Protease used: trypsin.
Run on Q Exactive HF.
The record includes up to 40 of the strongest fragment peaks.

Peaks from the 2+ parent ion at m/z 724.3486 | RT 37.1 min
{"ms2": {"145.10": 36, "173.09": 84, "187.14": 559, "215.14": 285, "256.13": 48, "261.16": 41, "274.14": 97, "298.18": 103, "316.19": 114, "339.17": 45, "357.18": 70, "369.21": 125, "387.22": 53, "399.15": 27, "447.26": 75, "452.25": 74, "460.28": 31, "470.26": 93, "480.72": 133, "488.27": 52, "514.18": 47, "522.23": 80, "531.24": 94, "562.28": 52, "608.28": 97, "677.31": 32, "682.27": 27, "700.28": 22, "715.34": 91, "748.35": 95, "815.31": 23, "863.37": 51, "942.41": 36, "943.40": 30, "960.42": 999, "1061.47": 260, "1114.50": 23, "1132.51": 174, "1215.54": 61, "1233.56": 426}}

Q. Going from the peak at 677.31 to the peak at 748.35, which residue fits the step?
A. The gap comes to 71.04. The residue that fits is alanine (A), residue mass 71.04.

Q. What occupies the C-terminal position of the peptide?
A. K, that is, lysine.

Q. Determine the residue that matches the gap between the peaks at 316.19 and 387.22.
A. For a gap of 71.03, the match is alanine (A), with residue mass 71.04.

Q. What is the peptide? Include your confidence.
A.
1) TITATPDADDSVNK - confident

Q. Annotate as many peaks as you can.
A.
- internal TA-CO, 145.10
- internal TA, 173.09
- a2, 187.14
- b2, 215.14
- internal TAT-H2O, 256.13
- y2, 261.16
- internal TAT, 274.14
- b3-H2O, 298.18
- b3, 316.19
- b4-H2O, 369.21
- b4, 387.22
- internal PDAD, 399.15
- y4, 447.26
- a5, 460.28
- b5-H2O, 470.26
- y9^2, 480.72
- b5, 488.27
- internal PDADD, 514.18
- y10-H2O^2, 522.23
- y10^2, 531.24
- y5, 562.28
- y12-H2O^2, 608.28
- y6, 677.31
- parent-H2O^2, 715.34
- y7, 748.35
- y8, 863.37
- y9-H2O, 942.41
- y9-NH3, 943.40
- y9, 960.42
- y10, 1061.47
- y11-H2O, 1114.50
- y11, 1132.51
- y12-H2O, 1215.54
- y12, 1233.56

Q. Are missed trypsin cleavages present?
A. None were missed.

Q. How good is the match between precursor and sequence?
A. Calculated m/z: 724.3492; error: -0.8 ppm.